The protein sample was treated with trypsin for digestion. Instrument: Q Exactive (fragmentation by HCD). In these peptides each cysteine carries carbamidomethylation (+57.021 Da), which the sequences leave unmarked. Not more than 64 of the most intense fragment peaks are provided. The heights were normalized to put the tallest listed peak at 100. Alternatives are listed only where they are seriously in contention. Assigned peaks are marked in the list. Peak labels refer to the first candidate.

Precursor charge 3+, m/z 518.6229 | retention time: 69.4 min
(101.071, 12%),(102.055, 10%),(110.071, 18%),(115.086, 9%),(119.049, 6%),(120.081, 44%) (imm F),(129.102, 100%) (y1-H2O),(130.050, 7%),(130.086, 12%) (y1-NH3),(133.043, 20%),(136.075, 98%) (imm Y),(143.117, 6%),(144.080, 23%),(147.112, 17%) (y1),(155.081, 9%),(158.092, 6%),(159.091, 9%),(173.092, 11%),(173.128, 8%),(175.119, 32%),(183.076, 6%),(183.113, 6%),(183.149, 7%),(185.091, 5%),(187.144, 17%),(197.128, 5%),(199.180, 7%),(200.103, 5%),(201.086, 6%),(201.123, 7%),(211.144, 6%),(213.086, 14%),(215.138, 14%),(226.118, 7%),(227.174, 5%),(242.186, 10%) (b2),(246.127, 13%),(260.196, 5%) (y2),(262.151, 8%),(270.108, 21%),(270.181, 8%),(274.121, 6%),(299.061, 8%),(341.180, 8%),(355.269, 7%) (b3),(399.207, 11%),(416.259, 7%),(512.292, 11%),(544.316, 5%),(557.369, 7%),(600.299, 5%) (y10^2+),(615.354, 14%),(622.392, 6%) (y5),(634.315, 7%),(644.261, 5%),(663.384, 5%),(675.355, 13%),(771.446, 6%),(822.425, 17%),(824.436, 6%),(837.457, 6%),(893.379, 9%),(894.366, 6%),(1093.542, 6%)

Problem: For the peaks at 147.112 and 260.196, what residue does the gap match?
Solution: Gap: 113.084 | Match: leucine or isoleucine (L/I) | Residue mass: 113.084

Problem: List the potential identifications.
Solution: IKIPDYSDSFKIK, firm

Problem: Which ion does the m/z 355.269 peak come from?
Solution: Peak at m/z 355.269, assigned b3: the first 3 residues (IKI), charge 1+.

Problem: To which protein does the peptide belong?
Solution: Bactericidal permeability-increasing protein (BPI, P17213, Homo sapiens), residues 63 to 75.